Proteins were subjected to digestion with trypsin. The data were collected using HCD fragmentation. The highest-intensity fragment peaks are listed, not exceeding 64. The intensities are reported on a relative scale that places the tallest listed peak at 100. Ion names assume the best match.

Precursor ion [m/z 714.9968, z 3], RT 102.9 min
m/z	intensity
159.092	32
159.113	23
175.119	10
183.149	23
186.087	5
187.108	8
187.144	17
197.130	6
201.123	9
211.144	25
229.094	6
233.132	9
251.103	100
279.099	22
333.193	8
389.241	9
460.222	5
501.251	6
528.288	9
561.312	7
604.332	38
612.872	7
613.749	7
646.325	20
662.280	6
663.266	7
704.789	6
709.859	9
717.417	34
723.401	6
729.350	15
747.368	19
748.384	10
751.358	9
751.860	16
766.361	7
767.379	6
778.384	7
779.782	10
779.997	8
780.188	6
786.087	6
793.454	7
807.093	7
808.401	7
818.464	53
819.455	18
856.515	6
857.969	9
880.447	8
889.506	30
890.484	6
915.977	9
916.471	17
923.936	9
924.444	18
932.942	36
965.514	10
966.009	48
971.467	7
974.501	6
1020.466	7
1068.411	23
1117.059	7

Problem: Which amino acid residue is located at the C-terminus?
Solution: Lysine [K].

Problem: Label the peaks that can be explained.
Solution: y3 +LEK at 389.241, y5 +SQ at 604.332, y6 +I at 717.417, y7 +T at 818.464, y8 +A at 889.506, y12++ at 751.358, b2 +N[Deamidated]Y at 279.099, b8 at 1068.411, b10++ +WA at 663.266, y15-NH3++ at 924.444, b11-H2O++ at 704.789, a2 at 251.103, internal IS at 201.123, internal SYLH at 501.251, W immonium at 159.092, y12++ 13C at 751.860

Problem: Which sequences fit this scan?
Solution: N[Deamidated]YSYLHC[Carbamidomethyl]EWATISQLEK [0.99]